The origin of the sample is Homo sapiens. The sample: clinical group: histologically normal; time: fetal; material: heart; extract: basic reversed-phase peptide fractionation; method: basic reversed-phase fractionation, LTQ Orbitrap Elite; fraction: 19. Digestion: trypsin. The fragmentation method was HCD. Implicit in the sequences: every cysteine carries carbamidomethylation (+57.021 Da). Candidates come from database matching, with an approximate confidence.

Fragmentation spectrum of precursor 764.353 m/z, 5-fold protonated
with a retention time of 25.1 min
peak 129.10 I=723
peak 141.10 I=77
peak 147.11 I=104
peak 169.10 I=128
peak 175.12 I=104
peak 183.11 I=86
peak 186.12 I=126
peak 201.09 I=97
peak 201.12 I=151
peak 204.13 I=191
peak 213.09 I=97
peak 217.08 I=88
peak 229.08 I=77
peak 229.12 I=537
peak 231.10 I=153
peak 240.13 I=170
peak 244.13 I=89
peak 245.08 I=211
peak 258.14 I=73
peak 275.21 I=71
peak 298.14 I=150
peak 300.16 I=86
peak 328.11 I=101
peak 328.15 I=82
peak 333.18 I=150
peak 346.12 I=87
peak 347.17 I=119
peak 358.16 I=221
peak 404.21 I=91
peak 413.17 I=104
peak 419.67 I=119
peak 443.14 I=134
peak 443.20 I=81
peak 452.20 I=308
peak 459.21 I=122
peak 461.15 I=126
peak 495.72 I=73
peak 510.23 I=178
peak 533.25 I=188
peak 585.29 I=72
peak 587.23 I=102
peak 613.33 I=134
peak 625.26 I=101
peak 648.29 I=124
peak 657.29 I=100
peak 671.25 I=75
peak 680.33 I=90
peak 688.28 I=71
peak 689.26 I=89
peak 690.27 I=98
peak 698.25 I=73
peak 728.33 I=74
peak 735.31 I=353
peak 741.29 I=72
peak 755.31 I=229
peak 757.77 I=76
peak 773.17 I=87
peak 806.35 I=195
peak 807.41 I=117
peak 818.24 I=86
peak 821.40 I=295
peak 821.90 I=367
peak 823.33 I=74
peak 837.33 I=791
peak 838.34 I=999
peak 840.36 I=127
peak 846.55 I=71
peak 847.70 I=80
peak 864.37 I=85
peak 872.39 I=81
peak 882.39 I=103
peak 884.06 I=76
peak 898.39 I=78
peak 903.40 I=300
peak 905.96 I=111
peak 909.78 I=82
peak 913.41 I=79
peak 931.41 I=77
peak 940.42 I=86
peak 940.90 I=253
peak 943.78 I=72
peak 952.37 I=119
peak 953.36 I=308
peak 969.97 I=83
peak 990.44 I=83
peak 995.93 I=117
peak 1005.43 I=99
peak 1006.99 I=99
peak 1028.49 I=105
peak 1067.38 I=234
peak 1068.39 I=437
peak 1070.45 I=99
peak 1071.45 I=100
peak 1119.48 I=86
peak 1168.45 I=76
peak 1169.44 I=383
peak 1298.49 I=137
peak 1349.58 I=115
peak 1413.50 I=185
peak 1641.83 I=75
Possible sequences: {"GKQAEVANQETKEDLPAEN[+0.9840]GETKTEESPASDEAGEK": "high, 85%"}
Chemical formula: C155H249N43O69
Explained intensity: 35%
Backbone bonds with an ion: 15 of 35
Residues whose order the peaks leave open: G1-K2, Q3-V6, A7-L15, P16-E18, N19-K23, T24-E25, G34-E35
Peak assignments: y1-H2O 129.10 | y1 147.11 | b2-NH3 169.10 | b2 186.12 | y2-H2O 258.14 | internal PAE 298.14 | internal AEV 300.16 | internal EES-H2O 328.11 | y3 333.18 | internal EES 346.12 | internal EDL 358.16 | y4 404.21 | internal PAEN[+0.9840] 413.17 | y9-H2O²⁺ 443.20 | y9²⁺ 452.20 | y10²⁺ 495.72 | y5 533.25 | b6 613.33 | y6 648.29 | y7 735.31 | y8 806.35 | b15²⁺ 821.40 | b15²⁺ 13C 821.90 | y9 903.40 | y18-H2O²⁺ 931.41 | y18²⁺ 940.42 | b18²⁺ 969.97 | y10 990.44 | y19-H2O²⁺ 995.93 | b29³⁺ 1028.49 | y11 1119.48 | y13 1349.58 | b15 1641.83